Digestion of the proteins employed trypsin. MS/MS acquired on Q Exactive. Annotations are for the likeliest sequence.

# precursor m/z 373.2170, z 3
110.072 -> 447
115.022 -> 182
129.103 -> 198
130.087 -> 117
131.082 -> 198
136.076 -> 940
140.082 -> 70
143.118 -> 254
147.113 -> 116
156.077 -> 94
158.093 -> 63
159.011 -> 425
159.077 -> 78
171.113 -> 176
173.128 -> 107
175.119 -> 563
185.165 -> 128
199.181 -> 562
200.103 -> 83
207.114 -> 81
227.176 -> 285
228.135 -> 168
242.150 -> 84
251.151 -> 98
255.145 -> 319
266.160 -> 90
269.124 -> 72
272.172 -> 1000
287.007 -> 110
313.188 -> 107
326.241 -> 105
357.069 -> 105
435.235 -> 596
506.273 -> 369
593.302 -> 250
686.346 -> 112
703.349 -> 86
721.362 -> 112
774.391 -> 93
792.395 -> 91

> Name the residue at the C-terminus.
R (arginine).

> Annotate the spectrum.
131.082 int. AS-CO
136.076 immonium Y
143.118 int. VA-CO
158.093 y(1)-NH3
159.077 int. AS
171.113 int. VA
175.119 y(1)
199.181 a(2)
200.103 int. AGA
227.176 b(2)
228.135 int. VAG
255.145 y(2)-NH3
272.172 y(2)
326.241 b(3)
435.235 y(3)
506.273 y(4)
593.302 y(5)
703.349 y(7)-H2O
721.362 y(7)
774.391 y(8)-H2O
792.395 y(8)

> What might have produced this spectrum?
LIVAGASAYPR
Probability: 0.99